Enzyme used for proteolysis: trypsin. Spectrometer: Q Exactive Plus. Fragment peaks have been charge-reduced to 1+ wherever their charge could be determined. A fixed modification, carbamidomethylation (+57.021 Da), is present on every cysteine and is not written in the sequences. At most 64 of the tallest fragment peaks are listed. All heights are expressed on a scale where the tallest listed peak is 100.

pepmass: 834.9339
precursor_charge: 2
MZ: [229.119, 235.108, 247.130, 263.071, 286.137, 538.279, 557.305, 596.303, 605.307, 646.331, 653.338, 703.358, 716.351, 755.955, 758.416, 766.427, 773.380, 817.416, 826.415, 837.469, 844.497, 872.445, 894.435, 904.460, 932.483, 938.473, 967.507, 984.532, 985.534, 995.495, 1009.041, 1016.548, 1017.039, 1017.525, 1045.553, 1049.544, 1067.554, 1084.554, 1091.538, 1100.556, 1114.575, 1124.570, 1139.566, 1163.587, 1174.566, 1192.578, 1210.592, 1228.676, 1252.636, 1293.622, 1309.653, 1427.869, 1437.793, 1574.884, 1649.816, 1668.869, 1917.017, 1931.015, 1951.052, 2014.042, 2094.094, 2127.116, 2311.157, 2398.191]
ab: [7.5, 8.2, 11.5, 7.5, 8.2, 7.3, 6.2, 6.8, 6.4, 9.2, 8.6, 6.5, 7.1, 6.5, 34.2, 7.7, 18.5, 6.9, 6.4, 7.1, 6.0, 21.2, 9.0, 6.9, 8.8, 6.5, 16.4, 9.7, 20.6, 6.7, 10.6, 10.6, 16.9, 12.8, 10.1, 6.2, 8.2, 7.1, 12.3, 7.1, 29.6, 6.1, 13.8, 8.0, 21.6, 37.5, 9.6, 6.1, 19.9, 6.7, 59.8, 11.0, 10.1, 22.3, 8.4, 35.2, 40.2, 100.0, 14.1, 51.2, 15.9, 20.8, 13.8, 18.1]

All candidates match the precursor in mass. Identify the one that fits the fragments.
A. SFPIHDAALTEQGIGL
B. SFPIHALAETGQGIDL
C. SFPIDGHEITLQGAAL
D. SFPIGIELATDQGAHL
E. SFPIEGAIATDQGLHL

B = SFPIHALAETGQGIDL.

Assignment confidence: confident
What each peak is: 247.130 is y2 +DL, 703.358 is y7, 235.108 is b2 +SF, 653.338 is b6, 766.427 is b7 +L, 837.469 is b8 +A, 1067.554 is b10 +ET, 1124.570 is b11 +G, 1252.636 is b12 +Q, 1309.653 is b13 +G, 229.119 is y2-H2O, 1049.544 is b10-H2O, 646.331 is b13-H2O^2, 826.415 is precursor-NH3^2, 1668.869 is precursor